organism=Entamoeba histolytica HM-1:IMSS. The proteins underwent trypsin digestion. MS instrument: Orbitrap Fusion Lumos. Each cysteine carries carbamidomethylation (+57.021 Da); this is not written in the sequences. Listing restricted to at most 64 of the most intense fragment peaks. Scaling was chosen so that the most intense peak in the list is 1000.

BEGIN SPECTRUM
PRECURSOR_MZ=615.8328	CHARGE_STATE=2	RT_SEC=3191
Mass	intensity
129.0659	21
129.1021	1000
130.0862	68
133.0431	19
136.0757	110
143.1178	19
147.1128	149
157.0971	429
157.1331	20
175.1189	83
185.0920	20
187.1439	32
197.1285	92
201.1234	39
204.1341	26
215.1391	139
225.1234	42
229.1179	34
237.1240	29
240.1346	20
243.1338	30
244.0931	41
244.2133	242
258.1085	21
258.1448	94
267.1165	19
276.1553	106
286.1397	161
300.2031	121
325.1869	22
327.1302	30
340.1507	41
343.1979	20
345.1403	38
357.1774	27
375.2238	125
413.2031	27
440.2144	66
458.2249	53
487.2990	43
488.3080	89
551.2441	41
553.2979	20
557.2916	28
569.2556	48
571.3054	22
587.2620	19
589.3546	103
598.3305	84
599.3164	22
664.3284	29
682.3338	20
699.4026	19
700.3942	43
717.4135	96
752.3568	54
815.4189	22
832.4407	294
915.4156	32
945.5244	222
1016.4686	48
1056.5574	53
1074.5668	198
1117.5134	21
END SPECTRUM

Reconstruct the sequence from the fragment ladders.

The precursor at m/z 615.8328, charge 2+, has a neutral mass of 1229.651 Da.

y series | from C-terminus | start H2O + H+ (19.018):
y1 147.1128: +128.0950 = K
y2 276.1553: +129.0425 = E
y3 375.2238: +99.0685 = V
y4 488.3080: +113.0842 = L/I
y5 589.3546: +101.0466 = T
y6 717.4135: +128.0589 = Q
y7 832.4407: +115.0272 = D
y8 945.5244: +113.0837 = L/I
y9 1074.5668: +129.0424 = E
Remaining mass between the last y ion and MH+: 156.09 = perhaps R, or G + V (order unknown)

b series from the N-terminal end, starting value H+ (1.007):
b ion 157.0971: +156.0898 = perhaps R, or G + V (order unknown)
b ion 286.1397: +129.0426 = E

The steps fix [gap 156.0898]ELDQTLVEK, where a mass stands for residues that they leave open. Leu and Ile weigh the same, so both are written L.

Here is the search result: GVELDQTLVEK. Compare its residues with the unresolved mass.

The gap of 156.0898 is GV, calculated 156.090.
Total: 1229.650 Da calculated, 1229.651 Da from the precursor.

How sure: 99%
Fragment assignments: 129.10 = a_2; 130.09 = y_1-NH3; 147.11 = y_1; 157.10 = b_2; 187.14 = internal-TL-CO; 197.13 = internal-TL-H2O; 201.12 = internal-VE-CO; 215.14 = internal-TL; 225.12 = internal-EL-H2O; 229.12 = internal-VE; 243.13 = internal-EL; 244.09 = internal-DQ; 258.14 = a_3; 276.16 = y_2; 286.14 = b_3; 325.19 = internal-QTL-H2O; 327.13 = internal-DQT-H2O; 343.20 = internal-QTL; 345.14 = internal-DQT; 357.18 = internal-LDQ; 375.22 = y_3; 458.22 = internal-LDQT; 488.31 = y_4; 589.35 = y_5; 699.40 = y_6-H2O; 700.39 = y_6-NH3; 717.41 = y_6; 815.42 = y_7-NH3; 832.44 = y_7; 945.52 = y_8; 1056.56 = y_9-H2O; 1074.57 = y_9